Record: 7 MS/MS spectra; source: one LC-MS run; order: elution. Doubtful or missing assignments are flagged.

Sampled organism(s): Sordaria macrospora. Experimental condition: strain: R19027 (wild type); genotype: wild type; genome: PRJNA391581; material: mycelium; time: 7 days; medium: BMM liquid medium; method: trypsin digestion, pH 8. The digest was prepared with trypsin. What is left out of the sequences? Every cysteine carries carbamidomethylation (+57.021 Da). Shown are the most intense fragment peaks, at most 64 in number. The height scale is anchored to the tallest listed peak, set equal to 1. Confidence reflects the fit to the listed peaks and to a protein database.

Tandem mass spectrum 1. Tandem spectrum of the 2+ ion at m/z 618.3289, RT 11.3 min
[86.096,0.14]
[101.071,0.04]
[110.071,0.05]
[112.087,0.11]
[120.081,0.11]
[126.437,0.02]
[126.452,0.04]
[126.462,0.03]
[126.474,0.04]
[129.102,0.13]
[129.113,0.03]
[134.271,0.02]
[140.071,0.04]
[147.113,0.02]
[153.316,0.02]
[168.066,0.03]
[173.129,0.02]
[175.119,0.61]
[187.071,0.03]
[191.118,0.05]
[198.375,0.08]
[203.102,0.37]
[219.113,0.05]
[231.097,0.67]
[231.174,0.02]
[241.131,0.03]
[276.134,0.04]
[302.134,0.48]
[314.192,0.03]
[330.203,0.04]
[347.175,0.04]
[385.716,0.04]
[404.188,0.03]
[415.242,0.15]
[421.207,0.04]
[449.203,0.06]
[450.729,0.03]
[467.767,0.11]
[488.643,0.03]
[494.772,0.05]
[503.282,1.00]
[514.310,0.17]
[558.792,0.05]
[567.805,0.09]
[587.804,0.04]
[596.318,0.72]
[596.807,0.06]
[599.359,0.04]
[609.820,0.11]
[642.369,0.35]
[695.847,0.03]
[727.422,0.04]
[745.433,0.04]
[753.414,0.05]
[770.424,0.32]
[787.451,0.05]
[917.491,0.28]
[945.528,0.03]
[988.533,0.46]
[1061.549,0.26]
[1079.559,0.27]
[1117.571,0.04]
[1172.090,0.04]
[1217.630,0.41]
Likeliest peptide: TEAFQQVTRR
Reliability: 0.95
Peaks accounted for: 175.119 (y1 +R) | 330.203 (y5++) | 787.451 (y6 +Q) | 467.767 (y7++ +F) | 503.282 (y8++ +A) | 567.805 (y9++ +E) | 231.097 (b2 +TE) | 302.134 (b3 +A) | 449.203 (b4 +F) | 1061.549 (b9) | 314.192 (y2-NH3) | 415.242 (y3-NH3) | 514.310 (y4-NH3) | 642.369 (y5-NH3) | 770.424 (y6-NH3) | 385.716 (y6-NH3++) | 917.491 (y7-NH3) | 988.533 (y8-NH3) | 494.772 (y8-NH3++) | 1117.571 (y9-NH3) | 558.792 (y9-H2O++) | 203.102 (a2) | 421.207 (a4) | 609.820 (prec-NH3++) | 191.118 (int(AF-CO)) | 219.113 (int(AF)) | 276.134 (int(FQ)) | 101.071 (immonium Q) | 112.087 (immonium R-NH3) | 120.081 (immonium F) | 129.113 (immonium R)

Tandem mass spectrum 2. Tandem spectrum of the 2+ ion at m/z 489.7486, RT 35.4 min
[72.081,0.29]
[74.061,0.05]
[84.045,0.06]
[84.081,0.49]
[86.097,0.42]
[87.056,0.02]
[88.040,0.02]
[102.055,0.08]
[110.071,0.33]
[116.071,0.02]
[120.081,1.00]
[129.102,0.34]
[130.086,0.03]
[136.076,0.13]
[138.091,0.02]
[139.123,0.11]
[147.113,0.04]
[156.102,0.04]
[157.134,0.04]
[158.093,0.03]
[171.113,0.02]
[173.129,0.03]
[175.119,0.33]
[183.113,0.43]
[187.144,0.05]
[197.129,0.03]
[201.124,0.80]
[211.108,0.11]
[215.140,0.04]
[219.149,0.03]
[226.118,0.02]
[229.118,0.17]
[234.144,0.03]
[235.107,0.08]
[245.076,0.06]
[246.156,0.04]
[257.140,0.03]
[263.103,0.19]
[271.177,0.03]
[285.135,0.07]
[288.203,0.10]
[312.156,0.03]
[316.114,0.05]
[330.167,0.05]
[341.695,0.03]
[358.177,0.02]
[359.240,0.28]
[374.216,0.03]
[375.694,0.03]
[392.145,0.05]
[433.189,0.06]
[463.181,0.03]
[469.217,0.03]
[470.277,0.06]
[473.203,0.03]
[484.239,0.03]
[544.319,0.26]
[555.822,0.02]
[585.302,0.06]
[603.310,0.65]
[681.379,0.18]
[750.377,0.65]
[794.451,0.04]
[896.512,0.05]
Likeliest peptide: EVFDEAIR
Reliability: 0.80
Peaks accounted for: 175.119 (y1 +R) | 288.203 (y2 +I) | 359.240 (y3 +A) | 603.310 (y5 +DE) | 750.377 (y6 +F) | 375.694 (y6++) | 229.118 (b2 +EV) | 158.093 (y1-NH3) | 271.177 (y2-NH3) | 470.277 (y4-H2O) | 585.302 (y5-H2O) | 211.108 (b2-H2O) | 358.177 (b3-H2O) | 473.203 (b4-H2O) | 102.055 (a1) | 201.124 (a2) | 235.107 (int(FD-CO)) | 245.076 (int(DE)) | 263.103 (int(FD)) | 316.114 (int(DEA)) | 392.145 (int(FDE)) | 463.181 (int(FDEA)) | 72.081 (immonium V) | 84.045 (immonium E-H2O) | 86.097 (immonium L/I) | 88.040 (immonium D) | 120.081 (immonium F)

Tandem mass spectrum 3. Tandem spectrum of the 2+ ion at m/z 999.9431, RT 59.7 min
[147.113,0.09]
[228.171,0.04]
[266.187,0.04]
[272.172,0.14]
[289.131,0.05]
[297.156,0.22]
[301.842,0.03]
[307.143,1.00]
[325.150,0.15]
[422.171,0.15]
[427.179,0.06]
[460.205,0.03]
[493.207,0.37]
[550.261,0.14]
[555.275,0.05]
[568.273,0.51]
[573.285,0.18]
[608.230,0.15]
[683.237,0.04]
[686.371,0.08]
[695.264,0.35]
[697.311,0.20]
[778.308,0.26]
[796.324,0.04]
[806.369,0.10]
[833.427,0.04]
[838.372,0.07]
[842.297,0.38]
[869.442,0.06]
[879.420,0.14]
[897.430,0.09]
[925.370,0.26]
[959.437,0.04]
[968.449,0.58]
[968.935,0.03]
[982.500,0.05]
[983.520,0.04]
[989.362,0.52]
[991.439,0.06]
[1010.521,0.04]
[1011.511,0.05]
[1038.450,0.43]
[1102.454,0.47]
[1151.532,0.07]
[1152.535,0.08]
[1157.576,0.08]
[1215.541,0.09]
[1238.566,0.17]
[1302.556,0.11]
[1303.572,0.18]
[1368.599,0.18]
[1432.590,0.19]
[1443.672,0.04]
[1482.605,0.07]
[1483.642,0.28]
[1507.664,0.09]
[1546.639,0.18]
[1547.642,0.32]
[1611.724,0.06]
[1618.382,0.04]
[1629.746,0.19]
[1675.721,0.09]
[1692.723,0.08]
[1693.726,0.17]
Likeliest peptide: no confident match

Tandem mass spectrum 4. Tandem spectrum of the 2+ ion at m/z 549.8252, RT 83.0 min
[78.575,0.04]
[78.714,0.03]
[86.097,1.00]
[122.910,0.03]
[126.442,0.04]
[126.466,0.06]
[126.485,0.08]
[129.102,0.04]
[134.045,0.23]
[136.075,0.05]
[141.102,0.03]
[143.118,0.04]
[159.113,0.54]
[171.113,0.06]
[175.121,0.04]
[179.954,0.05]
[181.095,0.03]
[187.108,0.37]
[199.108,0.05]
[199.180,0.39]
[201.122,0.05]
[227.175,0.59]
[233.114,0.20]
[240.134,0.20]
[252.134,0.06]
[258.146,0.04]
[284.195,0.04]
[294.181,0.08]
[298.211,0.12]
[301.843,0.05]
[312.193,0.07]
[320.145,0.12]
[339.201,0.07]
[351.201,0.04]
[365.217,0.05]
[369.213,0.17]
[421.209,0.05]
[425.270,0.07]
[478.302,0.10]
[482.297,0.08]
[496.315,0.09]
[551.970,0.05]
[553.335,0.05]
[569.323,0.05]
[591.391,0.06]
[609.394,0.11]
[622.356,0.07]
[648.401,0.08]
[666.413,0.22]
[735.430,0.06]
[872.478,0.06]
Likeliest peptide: unknown

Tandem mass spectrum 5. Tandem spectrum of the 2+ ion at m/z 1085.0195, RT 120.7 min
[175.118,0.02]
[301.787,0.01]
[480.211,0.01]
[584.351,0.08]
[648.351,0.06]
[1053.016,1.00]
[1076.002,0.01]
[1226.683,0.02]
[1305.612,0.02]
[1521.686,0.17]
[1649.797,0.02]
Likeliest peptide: not identified

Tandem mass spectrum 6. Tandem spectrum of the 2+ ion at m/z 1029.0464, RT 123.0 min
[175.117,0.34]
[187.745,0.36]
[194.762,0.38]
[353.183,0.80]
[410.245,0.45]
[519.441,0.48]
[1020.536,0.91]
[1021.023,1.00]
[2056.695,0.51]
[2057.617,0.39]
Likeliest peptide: none found

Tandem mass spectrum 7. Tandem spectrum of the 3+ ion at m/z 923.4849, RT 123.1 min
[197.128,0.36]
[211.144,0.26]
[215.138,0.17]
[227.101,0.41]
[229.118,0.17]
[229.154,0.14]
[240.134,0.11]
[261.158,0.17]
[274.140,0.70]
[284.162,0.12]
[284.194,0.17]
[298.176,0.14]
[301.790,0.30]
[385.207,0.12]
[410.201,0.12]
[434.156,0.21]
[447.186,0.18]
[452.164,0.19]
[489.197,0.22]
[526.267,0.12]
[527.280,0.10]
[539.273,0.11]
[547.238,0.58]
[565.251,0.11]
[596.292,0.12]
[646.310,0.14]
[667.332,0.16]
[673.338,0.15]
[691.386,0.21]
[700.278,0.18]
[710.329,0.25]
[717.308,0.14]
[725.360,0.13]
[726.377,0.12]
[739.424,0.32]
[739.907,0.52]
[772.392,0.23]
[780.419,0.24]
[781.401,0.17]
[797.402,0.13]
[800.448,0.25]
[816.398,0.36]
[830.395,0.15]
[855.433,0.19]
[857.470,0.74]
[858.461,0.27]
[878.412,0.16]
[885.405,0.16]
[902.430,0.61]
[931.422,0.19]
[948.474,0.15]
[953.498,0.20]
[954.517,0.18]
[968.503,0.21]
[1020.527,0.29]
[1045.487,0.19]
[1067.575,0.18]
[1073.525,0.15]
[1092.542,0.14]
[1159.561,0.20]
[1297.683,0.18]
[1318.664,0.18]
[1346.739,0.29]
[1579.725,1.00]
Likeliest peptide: not identified